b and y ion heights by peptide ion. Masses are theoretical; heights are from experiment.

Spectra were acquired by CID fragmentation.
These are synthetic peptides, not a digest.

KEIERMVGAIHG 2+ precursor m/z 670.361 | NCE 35
(213.098, 13) "y2"
(258.145, 1) "b2"
(326.182, 3) "y3"
(371.229, 1) "b3"
(397.219, 2) "y4"
(454.241, 7) "y5"
(500.271, 2) "b4"
(507.774, 3) "b9^2+"
(541.792, 9) "y10^2+"
(553.309, 2) "y6"
(564.316, 6) "b10^2+"
(606.314, 10) "y11^2+"
(632.845, 100) "b11^2+"
(656.373, 2) "b5"
(684.350, 1) "y7"
(787.413, 3) "b6"
(840.451, 3) "y8"
(886.482, 12) "b7"
(943.503, 3) "b8"
(969.493, 2) "y9"
(1014.540, 12) "b9"
(1082.578, 5) "y10"
(1127.624, 41) "b10"
(1211.620, 2) "y11"

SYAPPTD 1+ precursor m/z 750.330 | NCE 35
(332.145, 8) "y3"
(429.198, 100) "y4"
(500.235, 16) "y5"
(617.293, 2) "b6"

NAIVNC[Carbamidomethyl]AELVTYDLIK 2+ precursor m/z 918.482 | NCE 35
(299.171, 20) "b3"
(373.281, 3) "y3"
(398.240, 11) "b4"
(488.308, 16) "y4"
(512.283, 5) "b5"
(651.371, 20) "y5"
(672.313, 8) "b6"
(719.866, 4) "y12^2+"
(743.350, 5) "b7"
(752.419, 100) "y6"
(769.400, 9) "y13^2+"
(825.942, 27) "y14^2+"
(851.487, 47) "y7"
(861.461, 7) "y15^2+"
(872.393, 10) "b8"
(964.571, 34) "y8"
(985.477, 14) "b9"
(1084.546, 41) "b10"
(1093.614, 34) "y9"
(1164.651, 37) "y10"
(1185.593, 8) "b11"
(1324.682, 30) "y11"
(1348.657, 7) "b12"
(1438.725, 92) "y12"
(1463.683, 4) "b13"
(1537.793, 81) "y13"
(1576.768, 6) "b14"
(1650.877, 5) "y14"
(1689.852, 9) "b15"

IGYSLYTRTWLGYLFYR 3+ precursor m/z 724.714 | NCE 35
(243.129, 4) "y3^2+"
(334.176, 2) "b3"
(338.182, 3) "y2"
(381.203, 2) "y5^2+"
(409.713, 2) "y6^2+"
(421.208, 4) "b4"
(466.255, 3) "y7^2+"
(477.756, 2) "b8^2+"
(485.251, 12) "y3"
(528.280, 2) "b9^2+"
(534.292, 6) "b5"
(559.295, 5) "y8^2+"
(598.335, 14) "y4"
(621.319, 22) "b10^2+"
(677.861, 20) "b11^2+"
(687.870, 10) "y10^2+"
(697.356, 100) "b6"
(706.372, 29) "b12^2+"
(738.393, 23) "y11^2+"
(761.398, 12) "y5"
(787.904, 44) "b13^2+"
(798.403, 2) "b7"
(818.420, 39) "y6"
(819.925, 38) "y12^2+"
(844.446, 21) "b14^2+"
(876.467, 11) "y13^2+"
(917.980, 3) "b15^2+"
(919.983, 25) "y14^2+"
(931.504, 31) "y7"
(954.504, 9) "b8"
(999.512, 4) "b16^2+"
(1001.515, 15) "y15^2+"
(1030.025, 6) "y16^2+"
(1055.552, 4) "b9"
(1117.583, 2) "y8"
(1218.631, 2) "y9"
(1241.631, 4) "b10"

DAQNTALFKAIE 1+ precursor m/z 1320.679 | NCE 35
(460.277, 11) "y4"
(530.221, 4) "b5"
(601.258, 8) "b6"
(607.345, 13) "y5"
(714.342, 15) "b7"
(720.429, 7) "y6"
(791.466, 5) "y7"
(861.410, 28) "b8"
(892.514, 2) "y8"
(989.505, 6) "b9"
(1006.557, 3) "y9"
(1060.542, 96) "b10"
(1134.615, 2) "y10"
(1173.626, 100) "b11"
(1205.652, 19) "y11"